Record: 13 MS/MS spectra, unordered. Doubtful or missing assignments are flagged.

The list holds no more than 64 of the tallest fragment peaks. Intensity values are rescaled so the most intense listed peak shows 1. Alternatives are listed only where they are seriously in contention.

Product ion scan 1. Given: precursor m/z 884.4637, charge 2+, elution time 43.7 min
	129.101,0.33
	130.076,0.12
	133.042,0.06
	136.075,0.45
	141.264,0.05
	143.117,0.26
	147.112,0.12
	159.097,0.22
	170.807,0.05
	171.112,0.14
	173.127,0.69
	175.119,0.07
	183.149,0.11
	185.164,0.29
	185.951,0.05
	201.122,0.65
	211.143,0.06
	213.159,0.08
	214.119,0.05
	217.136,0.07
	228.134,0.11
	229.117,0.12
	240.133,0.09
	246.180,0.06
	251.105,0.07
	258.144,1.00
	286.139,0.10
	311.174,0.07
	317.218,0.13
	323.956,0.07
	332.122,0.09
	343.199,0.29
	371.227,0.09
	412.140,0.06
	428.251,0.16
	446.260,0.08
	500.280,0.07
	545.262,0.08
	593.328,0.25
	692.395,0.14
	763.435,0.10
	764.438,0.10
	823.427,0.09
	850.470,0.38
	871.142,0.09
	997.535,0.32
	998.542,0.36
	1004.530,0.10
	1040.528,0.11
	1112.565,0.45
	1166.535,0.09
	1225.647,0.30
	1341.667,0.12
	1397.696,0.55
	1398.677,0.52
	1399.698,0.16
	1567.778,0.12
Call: SLGLGDLDFSAVFEAVK, probability 99%
Mass error: +2.1 ppm
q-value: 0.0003
Observed mass: 1766.913 Da
Residues the ladder does not order: S1-L2
Peak labels: y1 147.112; y2 246.180; y3 317.218; y4 446.260; y5 593.328; y6 692.395; y7 763.435; y8 850.470; y9 997.535; y10 1112.565; y11 1225.647; y13 1397.696; y15 1567.778; b2 201.122; b3 258.144; b4 371.227; b5 428.251; y1-H2O 129.101; b3-H2O 240.133; a2 173.127; internal LG-CO 143.117; internal LG 171.112; internal GLG 228.134; internal DL 229.117; internal LGD 286.139; y9 isotope 998.542

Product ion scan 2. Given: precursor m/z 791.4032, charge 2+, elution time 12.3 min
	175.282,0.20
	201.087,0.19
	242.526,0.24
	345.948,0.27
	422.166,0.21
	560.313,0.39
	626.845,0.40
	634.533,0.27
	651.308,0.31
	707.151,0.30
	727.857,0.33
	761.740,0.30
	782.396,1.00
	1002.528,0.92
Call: EAELHAQKDQERK, probability 75%; or EAEIHAQKDQERK, probability 10%
Observed mass: 1580.792 Da
Peak labels under the best match: y4 560.313; y8 1002.528; y10++ 626.845; b2 201.087; b6 651.308; parent-H2O++ 782.396

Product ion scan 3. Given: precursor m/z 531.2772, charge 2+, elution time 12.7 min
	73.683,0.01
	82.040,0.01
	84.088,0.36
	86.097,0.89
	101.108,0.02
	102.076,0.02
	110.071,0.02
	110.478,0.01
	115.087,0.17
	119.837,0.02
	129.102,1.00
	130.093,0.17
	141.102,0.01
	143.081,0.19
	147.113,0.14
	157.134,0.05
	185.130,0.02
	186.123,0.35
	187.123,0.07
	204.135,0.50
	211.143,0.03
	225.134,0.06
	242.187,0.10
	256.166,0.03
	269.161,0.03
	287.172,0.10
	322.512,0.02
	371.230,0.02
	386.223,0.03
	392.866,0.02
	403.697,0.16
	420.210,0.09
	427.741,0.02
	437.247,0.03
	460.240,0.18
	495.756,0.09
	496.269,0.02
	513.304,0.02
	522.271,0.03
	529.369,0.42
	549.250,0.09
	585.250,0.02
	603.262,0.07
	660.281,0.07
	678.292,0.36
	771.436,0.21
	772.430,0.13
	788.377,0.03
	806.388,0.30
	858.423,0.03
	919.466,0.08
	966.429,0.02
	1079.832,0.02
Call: AAIKEESEGK, probability 99%
Mass error: -0.2 ppm
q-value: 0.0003
Observed mass: 1060.540 Da
Residues the ladder does not order: S7-E8
Peak labels: y1 147.113; y2 204.135; y4 420.210; y5 549.250; y6 678.292; y7 806.388; y7++ 403.697; y8 919.466; y8++ 460.240; y9++ 495.756; b2 143.081; b3 256.166; b5 513.304; b8 858.423; y1-H2O 129.102; y2-H2O 186.123; y6-H2O 660.281; y7-H2O 788.377; b5-NH3 496.269; a2 115.087; parent-H2O++ 522.271; internal AI-CO 157.134; internal AI 185.130; internal IK 242.187; internal IKE 371.230; L/I immonium 86.097; K immonium 101.108

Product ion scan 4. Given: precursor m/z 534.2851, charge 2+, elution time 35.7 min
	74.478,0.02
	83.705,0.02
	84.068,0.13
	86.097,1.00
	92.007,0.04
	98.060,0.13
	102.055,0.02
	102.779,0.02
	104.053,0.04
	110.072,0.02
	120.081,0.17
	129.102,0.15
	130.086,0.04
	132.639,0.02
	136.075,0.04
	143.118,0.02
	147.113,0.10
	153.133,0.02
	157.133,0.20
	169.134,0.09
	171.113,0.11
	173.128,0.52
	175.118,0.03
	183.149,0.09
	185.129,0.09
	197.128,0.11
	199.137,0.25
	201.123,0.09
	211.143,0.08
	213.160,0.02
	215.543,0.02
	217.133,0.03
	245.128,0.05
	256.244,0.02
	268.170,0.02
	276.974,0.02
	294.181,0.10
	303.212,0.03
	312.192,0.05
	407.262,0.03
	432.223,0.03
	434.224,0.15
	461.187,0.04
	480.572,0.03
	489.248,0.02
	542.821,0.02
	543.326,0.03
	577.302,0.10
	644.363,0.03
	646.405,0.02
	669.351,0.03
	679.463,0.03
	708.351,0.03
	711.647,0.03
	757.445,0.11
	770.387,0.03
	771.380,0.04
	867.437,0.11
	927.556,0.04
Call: SIPTMMIFK, probability 99%
Mass error: +0.1 ppm
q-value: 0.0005
Observed mass: 1066.556 Da
Residues the ladder does not order: S1-I2
Peak labels: y1 147.113; y2 294.181; y3 407.262; y5 669.351; y6 770.387; y7 867.437; y7++ 434.224; b2 201.123; y1-H2O 129.102; y1-NH3 130.086; a2 173.128; internal IP-CO 183.149; internal IP 211.143; internal IPT 312.192; internal PTMM 461.187; L/I immonium 86.097; M immonium 104.053; F immonium 120.081

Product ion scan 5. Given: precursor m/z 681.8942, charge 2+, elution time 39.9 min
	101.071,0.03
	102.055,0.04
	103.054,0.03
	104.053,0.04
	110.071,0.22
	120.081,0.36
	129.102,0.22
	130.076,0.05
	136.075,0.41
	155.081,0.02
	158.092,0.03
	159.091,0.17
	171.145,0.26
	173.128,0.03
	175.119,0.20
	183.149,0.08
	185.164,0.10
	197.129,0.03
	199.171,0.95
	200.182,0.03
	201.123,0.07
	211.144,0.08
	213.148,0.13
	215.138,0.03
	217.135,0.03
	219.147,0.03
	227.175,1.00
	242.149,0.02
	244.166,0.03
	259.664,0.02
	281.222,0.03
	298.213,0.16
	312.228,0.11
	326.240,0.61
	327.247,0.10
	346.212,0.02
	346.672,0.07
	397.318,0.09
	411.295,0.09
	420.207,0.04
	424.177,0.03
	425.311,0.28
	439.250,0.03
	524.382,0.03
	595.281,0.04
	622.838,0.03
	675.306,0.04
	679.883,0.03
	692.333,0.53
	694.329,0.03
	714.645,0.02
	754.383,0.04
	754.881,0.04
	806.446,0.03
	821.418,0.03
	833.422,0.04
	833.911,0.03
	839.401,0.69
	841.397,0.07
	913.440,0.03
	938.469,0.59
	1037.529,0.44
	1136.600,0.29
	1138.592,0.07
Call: LIVVVFPSFGER, probability 99%
Mass error: +2.3 ppm
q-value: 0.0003
Observed mass: 1361.774 Da
Residues the ladder does not order: S8-E11
Peak labels: y1 175.119; y5 595.281; y6 692.333; y6++ 346.672; y7 839.401; y7++ 420.207; y8 938.469; y9 1037.529; y10 1136.600; b2 227.175; b3 326.240; b4 425.311; b5 524.382; y1-NH3 158.092; y6-NH3 675.306; a4 397.318; internal VVV 298.213; internal IVV 312.228; internal VVF 346.212; internal IVVV 411.295; E immonium 102.055; F immonium 120.081

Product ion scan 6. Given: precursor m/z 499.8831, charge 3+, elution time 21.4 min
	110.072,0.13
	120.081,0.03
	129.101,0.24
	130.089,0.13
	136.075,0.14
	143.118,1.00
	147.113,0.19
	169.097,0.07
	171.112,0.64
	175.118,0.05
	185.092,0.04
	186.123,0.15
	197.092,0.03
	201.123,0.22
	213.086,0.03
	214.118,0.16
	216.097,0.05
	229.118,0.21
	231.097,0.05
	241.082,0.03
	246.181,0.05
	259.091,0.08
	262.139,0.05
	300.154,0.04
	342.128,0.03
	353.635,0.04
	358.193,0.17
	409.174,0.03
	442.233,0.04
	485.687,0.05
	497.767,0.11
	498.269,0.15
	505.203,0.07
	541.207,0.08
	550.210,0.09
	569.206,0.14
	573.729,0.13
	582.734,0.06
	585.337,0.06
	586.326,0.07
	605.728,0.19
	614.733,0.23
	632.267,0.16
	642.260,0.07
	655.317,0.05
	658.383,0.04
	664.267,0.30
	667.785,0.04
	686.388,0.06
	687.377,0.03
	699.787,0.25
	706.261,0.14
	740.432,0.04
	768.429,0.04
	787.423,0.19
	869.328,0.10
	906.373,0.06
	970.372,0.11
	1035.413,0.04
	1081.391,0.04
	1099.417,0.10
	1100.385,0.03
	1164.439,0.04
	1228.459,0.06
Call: VAVEETYHC(+57.02)M(+15.99)DK, probability 99%
Mass error: -0.1 ppm
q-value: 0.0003
Observed mass: 1496.627 Da
Residues the ladder does not order: none
Peak labels: y1 147.113; y2 262.139; y3 409.174; y4 569.206; y5 706.261; y5++ 353.635; y6 869.328; y7 970.372; y7++ 485.687; y8 1099.417; y8++ 550.210; y9 1228.459; y9++ 614.733; y10++ 664.267; y11++ 699.787; b2 171.112; y1-H2O 129.101; y4-CH4SO 505.203; y7-CH4SO 906.373; y8-CH4SO 1035.413; y8-H2O++ 541.207; y9-CH4SO++ 582.734; y9-H2O++ 605.728; y10-CH4SO++ 632.267; y11-CH4SO++ 667.785; a2 143.118; internal VE-CO 201.123; internal ET-H2O 213.086; internal VE 229.118; internal ET 231.097; internal EE-H2O 241.082; internal EE 259.091; internal AVE 300.154; H immonium 110.072; Y immonium 136.075

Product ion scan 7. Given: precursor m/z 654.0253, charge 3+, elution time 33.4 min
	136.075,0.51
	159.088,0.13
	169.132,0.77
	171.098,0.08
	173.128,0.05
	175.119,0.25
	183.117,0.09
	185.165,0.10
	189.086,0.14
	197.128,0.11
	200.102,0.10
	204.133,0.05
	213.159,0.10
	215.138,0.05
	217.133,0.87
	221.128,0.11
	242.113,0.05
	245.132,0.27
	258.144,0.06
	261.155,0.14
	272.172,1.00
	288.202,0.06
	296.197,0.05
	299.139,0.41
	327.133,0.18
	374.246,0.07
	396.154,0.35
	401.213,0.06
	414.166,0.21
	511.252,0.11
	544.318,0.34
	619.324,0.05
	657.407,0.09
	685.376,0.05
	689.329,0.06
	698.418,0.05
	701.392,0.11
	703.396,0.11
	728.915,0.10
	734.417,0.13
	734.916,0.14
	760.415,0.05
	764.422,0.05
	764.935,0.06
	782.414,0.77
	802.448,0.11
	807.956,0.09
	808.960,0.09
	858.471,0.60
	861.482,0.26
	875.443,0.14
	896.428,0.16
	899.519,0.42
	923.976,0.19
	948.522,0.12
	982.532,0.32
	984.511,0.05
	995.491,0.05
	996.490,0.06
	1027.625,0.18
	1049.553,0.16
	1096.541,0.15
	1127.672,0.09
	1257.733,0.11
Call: IMTSAAQMVKPVSLELGGK, probability 99%
Mass error: +0.4 ppm
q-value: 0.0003
Observed mass: 1959.054 Da
Residues the ladder does not order: A6-Q7, M8-V9, P11-V12, S13-E15, G18-K19
Peak labels: y2 204.133; y3 261.155; y4 374.246; y7 703.396; y9 899.519; y10 1027.625; y12 1257.733; y14++ 728.915; y15++ 764.422; y16++ 807.956; y17++ 858.471; y18++ 923.976; b2 245.132; y7-H2O 685.376; a2 217.133

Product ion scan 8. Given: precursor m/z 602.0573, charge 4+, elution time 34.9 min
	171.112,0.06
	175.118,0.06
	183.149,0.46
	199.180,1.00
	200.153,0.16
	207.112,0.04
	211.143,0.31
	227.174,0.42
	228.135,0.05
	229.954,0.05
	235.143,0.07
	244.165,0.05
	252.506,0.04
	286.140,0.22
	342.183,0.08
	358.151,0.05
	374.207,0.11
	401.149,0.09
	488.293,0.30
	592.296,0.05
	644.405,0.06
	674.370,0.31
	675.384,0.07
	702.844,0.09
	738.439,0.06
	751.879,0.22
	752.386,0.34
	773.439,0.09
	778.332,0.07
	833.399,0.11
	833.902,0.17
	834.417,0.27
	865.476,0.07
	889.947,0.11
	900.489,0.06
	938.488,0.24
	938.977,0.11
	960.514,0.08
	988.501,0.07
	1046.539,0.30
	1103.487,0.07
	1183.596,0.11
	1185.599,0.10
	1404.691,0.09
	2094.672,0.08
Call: IIGDMPIYVGYHSADVWANRK, probability 99%
Mass error: +0.1 ppm
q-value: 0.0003
Observed mass: 2404.200 Da
Residues the ladder does not order: G3-M5, V9-Y11, S13-D15, A18-K21
Peak labels: y4 488.293; y5 674.370; y6 773.439; y9 1046.539; y10 1183.596; y10++ 592.296; y13++ 751.879; y14++ 833.399; y15++ 889.947; y16++ 938.488; b2 227.174; a2 199.180; internal IG 171.112; internal PI-CO 183.149; internal PI 211.143; internal IGD 286.140; internal MPI 342.183; internal GYH 358.151; internal PIY 374.207; internal GDMP 401.149; y13++ isotope 752.386; y14++ isotope 833.902

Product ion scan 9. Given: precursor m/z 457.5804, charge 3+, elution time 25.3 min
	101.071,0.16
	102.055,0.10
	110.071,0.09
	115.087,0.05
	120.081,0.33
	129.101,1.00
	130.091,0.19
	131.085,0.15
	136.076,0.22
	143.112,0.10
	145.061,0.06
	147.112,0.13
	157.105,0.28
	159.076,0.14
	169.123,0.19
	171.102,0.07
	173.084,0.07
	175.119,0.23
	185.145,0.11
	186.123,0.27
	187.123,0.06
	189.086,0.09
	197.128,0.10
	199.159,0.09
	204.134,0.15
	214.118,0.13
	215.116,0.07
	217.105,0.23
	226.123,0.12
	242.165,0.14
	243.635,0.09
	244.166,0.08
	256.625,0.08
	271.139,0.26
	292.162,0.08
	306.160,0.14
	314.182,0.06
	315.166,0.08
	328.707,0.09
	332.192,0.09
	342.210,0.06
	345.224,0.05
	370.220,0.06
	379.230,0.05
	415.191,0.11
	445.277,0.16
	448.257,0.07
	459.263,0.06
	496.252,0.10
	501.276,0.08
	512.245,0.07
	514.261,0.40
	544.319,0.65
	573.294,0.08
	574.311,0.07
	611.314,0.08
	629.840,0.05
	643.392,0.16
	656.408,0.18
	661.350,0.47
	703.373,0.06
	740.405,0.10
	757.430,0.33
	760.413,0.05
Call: DGNKVPVSELQGK, probability 99%
Mass error: -0.6 ppm
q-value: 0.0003
Observed mass: 1369.719 Da
Residues the ladder does not order: D1-K4
Peak labels: y1 147.112; y2 204.134; y3 332.192; y4 445.277; y5 574.311; y6 661.350; y7 760.413; b4 415.191; b5 514.261; b6 611.314; b6++ 306.160; y1-H2O 129.101; y2-H2O 186.123; y3-H2O 314.182; y3-NH3 315.166; b5-H2O 496.252; a2 145.061; internal NKV 342.210; Q immonium 101.071; E immonium 102.055

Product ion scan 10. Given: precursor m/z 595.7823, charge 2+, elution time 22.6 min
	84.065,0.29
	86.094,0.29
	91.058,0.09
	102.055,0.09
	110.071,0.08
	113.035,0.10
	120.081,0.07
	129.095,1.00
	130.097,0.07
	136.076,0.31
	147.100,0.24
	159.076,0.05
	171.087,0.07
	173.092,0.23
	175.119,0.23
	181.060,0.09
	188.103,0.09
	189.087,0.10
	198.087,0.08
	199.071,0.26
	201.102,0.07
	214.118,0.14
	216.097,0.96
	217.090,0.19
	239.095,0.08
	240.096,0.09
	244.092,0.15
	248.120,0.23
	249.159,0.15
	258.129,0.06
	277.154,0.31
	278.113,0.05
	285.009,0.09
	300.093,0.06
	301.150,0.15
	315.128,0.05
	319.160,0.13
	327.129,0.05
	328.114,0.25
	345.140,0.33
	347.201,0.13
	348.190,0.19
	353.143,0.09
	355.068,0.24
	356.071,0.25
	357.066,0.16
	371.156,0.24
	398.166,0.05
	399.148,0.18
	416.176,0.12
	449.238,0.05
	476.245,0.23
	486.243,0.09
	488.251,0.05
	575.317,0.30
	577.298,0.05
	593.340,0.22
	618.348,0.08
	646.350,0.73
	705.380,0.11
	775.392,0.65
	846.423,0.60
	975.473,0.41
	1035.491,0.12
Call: TNEAEAVETAR, probability 90%
Mass error: -6.3 ppm
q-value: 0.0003
Observed mass: 1189.550 Da
Residues the ladder does not order: T1-N2, T9-A10
Peak labels: y1 175.119; y3 347.201; y4 476.245; y5 575.317; y6 646.350; y7 775.392; y8 846.423; y9 975.473; b2 216.097; b3 345.140; b4 416.176; b2-H2O 198.087; b2-NH3 199.071; b3-H2O 327.129; b3-NH3 328.114; b4-H2O 398.166; b4-NH3 399.148; a2 188.103; internal TA 173.092; internal NE 244.092; internal NEA 315.128; E immonium 102.055

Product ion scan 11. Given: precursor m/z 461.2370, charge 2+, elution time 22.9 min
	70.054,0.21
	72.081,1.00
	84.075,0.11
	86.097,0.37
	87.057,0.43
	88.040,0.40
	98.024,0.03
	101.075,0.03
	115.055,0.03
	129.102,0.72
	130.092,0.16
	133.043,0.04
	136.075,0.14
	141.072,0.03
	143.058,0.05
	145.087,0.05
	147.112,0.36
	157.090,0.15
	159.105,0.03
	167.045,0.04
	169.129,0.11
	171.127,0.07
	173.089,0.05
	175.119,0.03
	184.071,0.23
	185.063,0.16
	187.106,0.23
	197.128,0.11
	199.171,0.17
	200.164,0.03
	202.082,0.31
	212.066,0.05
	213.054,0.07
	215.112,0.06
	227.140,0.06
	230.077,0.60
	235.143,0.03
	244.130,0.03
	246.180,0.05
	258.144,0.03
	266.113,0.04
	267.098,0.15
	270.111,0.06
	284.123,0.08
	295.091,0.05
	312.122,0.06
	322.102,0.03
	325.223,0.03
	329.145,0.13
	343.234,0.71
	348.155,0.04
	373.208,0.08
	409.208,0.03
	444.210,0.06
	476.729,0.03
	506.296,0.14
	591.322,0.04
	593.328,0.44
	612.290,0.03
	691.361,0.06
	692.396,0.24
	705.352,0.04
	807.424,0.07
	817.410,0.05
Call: NDVSYPVK, probability 99%
Mass error: -1.0 ppm
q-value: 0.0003
Observed mass: 920.459 Da
Residues the ladder does not order: none
Peak labels: y1 147.112; y2 246.180; y3 343.234; y4 506.296; y5 593.328; y6 692.396; y7 807.424; b2 230.077; b3 329.145; y1-H2O 129.102; y3-H2O 325.223; b2-H2O 212.066; b3-NH3 312.122; a2 202.082; internal VS 187.106; internal PV 197.128; internal SYP 348.155; V immonium 72.081; D immonium 88.040; Y immonium 136.075

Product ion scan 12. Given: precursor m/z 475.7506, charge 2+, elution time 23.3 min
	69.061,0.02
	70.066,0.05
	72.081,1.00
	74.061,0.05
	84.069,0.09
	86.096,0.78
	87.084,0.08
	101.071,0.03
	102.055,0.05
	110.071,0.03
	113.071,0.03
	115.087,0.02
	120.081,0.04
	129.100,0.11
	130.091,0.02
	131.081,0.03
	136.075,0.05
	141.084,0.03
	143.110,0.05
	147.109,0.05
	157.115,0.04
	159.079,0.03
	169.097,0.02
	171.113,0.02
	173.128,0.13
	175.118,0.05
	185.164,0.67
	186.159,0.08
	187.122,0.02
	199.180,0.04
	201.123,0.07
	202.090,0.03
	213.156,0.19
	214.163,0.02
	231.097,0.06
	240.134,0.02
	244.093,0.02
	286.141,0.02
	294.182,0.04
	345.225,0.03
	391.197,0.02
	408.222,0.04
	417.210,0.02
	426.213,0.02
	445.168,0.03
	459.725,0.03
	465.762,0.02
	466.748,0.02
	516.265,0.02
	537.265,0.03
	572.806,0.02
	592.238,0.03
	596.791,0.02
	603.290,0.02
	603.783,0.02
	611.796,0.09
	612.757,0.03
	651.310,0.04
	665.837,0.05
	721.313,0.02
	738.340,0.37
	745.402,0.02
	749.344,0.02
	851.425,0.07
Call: VLSNENFK, probability 99%
Mass error: -0.3 ppm
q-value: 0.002
Observed mass: 949.487 Da
Residues the ladder does not order: F7-K8
Peak labels: y2 294.182; y3 408.222; y4 537.265; y5 651.310; y6 738.340; y7 851.425; y7++ 426.213; b2 213.156; y3-NH3 391.197; y6-NH3 721.313; y7-H2O++ 417.210; a2 185.164; parent-H2O++ 466.748; internal LS-CO 173.128; internal LS 201.123; internal NE 244.093; internal SNEN 445.168; V immonium 72.081; L/I immonium 86.096; E immonium 102.055; F immonium 120.081

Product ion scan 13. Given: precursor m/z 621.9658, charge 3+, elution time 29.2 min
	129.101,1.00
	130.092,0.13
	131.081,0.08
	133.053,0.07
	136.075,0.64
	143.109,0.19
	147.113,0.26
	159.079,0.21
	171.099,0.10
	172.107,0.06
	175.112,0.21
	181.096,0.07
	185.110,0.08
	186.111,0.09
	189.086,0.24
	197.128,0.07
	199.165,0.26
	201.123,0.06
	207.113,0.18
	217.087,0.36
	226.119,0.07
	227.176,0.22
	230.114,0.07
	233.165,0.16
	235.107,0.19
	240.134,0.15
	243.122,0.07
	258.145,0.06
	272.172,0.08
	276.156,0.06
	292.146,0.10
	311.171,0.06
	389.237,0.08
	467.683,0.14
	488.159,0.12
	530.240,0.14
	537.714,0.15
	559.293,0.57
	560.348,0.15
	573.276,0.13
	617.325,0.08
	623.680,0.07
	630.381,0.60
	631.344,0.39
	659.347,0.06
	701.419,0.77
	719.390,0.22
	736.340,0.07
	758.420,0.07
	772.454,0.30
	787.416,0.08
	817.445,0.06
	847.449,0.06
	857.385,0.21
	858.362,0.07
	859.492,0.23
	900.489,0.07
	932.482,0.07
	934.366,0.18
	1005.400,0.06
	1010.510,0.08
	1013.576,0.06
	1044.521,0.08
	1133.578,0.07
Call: SEEKESEDASAAAGLLEK, probability 90%
Mass error: +0.6 ppm
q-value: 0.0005
Observed mass: 1862.876 Da
Residues the ladder does not order: S1-D8, A13-L15
Peak labels: y1 147.113; y2 276.156; y3 389.237; y6 630.381; y7 701.419; y8 772.454; y9 859.492; b8 934.366; b8++ 467.683; b9 1005.400; y1-H2O 129.101; y2-H2O 258.145; b10-H2O++ 537.714; a2 189.086; internal ASA 230.114

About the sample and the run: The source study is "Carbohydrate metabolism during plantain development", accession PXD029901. The sample was obtained from Musa AAB Group. Sample conditions: material: fruit pulp; extract: phenol extraction, ammonium acetate precipitation, tryptic digest. Digestion enzyme: trypsin. Run on Q Exactive.